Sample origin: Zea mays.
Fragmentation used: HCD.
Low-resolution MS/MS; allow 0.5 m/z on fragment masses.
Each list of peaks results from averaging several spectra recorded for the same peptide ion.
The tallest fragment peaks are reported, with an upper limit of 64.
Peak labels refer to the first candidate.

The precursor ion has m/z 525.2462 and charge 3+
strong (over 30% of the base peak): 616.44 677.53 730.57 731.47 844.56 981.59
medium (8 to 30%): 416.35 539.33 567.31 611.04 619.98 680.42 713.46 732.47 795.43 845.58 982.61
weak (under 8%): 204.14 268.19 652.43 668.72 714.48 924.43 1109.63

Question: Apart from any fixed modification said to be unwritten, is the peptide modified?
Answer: No modification to report.

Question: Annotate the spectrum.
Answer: 416.35 [y3 +LQR], 616.44 [y5 +EA], 731.47 [y6 +D], 844.56 [y7 +L], 981.59 [y8 +H], 1109.63 [y9 +Q], 619.98 [y10^2 +E], 677.53 [y11^2 +D], 713.46 [y6-H2O], 611.04 [y10-H2O^2], 204.14 [b2-NH3], 714.48 [y6-H2O 13C], 732.47 [y6 13C], 845.58 [y7 13C], 982.61 [y8 13C]

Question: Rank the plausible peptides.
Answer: YGDEQHLDEALQR
Reliability: 0.99
Lower-ranked matches: none found